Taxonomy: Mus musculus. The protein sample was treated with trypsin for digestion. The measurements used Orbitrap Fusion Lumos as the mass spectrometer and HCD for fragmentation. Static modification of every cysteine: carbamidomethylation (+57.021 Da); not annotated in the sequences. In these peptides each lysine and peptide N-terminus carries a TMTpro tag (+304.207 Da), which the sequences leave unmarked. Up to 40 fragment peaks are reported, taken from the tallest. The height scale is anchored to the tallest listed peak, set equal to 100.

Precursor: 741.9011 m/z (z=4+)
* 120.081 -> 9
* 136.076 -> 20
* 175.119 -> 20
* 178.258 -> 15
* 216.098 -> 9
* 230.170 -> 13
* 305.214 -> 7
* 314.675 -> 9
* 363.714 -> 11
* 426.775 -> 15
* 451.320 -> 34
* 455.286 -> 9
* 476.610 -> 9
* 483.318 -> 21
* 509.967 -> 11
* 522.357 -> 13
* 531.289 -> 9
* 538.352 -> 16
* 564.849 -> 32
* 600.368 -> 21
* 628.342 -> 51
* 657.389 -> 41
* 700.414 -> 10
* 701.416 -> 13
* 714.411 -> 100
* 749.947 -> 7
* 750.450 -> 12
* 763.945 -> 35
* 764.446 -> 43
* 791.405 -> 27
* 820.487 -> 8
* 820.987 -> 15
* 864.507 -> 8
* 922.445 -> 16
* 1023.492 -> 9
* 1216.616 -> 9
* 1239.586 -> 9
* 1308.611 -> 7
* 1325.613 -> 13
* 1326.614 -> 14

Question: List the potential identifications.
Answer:
* KDLYANNVLSGGTTMYPGIADR, very high, 99%

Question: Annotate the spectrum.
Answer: y1 (175.12); y5 (531.29); y6 (628.34); y6²⁺ (314.68); y7 (791.41); y8 (922.45); y9 (1023.49); y13 (1325.61); b2²⁺ (426.78); b3²⁺ (483.32); b4²⁺ (564.85); b5²⁺ (600.37); b6²⁺ (657.39); b7²⁺ (714.41); b8²⁺ (763.95); b9²⁺ (820.49); int GGT (216.10); imm(Y) (136.08); cleaved tag (305.21); b8²⁺+i (764.45); b9²⁺+i (820.99); y13+i (1326.61)

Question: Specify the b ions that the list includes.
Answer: b2, b3, b4, b5, b6, b7, b8 and b9.

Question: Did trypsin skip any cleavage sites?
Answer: Yes; the enzyme missed 1, after K1.

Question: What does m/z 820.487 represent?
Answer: Ion b9²⁺ is the peak at m/z 820.487: the first 9 residues (KDLYANNVL), charge 2+.